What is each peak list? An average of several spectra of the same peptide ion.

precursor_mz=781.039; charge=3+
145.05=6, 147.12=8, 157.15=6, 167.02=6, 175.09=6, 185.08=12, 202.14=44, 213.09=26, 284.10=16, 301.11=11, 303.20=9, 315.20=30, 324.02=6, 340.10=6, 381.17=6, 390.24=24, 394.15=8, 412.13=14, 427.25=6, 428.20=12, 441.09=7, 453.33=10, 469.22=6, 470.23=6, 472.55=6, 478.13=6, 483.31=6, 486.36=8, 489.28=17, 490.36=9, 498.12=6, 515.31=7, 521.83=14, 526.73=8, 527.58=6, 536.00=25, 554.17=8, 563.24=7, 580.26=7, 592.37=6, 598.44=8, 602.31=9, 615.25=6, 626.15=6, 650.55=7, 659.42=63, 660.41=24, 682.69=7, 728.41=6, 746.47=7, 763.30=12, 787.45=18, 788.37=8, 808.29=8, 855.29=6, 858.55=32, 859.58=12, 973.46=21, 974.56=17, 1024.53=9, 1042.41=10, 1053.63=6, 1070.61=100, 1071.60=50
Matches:
1) SNILSTSSSNS(ph)LPDAQGLVSGAR (confidence 30%)
2) SNILSTS(ph)SSNSLPDAQGLVSGAR (confidence 20%)
3) SNILSTSS(ph)SNSLPDAQGLVSGAR (confidence 20%)
4) SNILSTSSS(ph)NSLPDAQGLVSGAR (confidence 15%)
Same sequence; the site is what is uncertain.
Ions assigned under the best match: 157.15 is y1-18 | 175.09 is y1 | 185.08 is b2-17 | 202.14 is b2 | 303.20 is y3 | 315.20 is b3 | 390.24 is y4 | 394.15 is y8^2 | 428.20 is b4 | 489.28 is y5 | 515.31 is b5 | 536.00 is y11^2 | 592.37 is y12^2 | 598.44 is b6-18 | 602.31 is y6 | 659.42 is y7 | 660.41 is y7 M+1 | 787.45 is y8 | 788.37 is y8 M+1 | 858.55 is y9 | 859.58 is y9 M+1 | 973.46 is y10 or b10-18 | 1070.61 is y11 or y21^2

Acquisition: Sample organism: Zea mays. Precursors were fragmented using HCD. The fragment scans are low resolution (about ±0.5 m/z).